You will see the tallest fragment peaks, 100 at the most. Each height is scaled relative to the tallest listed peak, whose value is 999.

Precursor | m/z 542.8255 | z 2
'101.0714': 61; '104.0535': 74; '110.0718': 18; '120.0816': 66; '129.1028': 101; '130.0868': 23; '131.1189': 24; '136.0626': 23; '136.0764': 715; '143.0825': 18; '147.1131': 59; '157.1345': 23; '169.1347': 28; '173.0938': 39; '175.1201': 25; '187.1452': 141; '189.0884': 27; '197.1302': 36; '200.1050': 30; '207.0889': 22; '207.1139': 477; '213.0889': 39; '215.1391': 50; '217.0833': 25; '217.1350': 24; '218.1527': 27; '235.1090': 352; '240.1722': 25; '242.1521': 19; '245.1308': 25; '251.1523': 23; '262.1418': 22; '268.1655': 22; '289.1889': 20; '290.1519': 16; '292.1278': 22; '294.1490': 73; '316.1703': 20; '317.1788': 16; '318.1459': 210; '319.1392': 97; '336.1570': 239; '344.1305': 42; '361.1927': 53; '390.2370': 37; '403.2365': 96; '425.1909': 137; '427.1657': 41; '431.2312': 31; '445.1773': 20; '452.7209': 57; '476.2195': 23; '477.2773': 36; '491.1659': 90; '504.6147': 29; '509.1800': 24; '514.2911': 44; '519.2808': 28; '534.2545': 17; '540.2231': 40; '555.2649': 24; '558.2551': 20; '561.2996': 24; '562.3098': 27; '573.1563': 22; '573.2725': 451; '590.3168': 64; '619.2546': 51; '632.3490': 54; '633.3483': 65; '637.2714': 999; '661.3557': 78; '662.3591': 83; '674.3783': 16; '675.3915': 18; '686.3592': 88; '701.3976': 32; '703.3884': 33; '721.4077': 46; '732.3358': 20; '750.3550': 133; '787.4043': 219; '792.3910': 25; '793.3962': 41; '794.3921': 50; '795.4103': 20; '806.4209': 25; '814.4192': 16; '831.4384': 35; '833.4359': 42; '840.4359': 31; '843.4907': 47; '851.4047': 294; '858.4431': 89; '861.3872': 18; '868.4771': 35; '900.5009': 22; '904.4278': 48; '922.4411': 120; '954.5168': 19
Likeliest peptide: IQQNLLIDK
Confidence: probable, 85%
Modified residues: none
Elemental formula: C48H85N13O15
Calculated monoisotopic mass: 1083.6288 Da
Intensity explained: 5%
Source protein: ABC-type metal ion transporter, periplasmic subunit (DEACI_2645, A0A8S0WPJ9)
Position in protein: 277-285
Taxon: Acididesulfobacillus acetoxydans
Measured neutral mass: 1083.636 Da
Stretches of unproven order: I1-Q2, Q3-I7
Ion assignments:
immonium Q: 101.0714
y1-H2O: 129.1028
y1-NH3: 130.0868
y1: 147.1131
b2: 242.1521
y2: 262.1418
y8-H2O^2: 477.2773
y7: 843.4907
y8-NH3: 954.5168
Apparently also in the isolation window: YATLPDMM(+15.99)K (2+, m/z 543.26): b2 235.1090, y2 294.1490, b3 336.1570, y3 425.1909, y5 637.2714, y6 750.3550, y7 851.4047, y8 922.4411

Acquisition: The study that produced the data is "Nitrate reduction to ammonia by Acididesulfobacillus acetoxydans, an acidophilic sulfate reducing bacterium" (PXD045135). Sample from Acididesulfobacillus acetoxydans. Sample conditions: strain: DSM 29876; material: cells; medium: anoxic basal medium with glycerol and yeast extract; time: mid-exponential phase; treatment: nitrate as electron acceptor (20 mM nitrate). The sample was digested using trypsin. The fragmentation method was HCD, and the measurements were made on Orbitrap Exploris 480.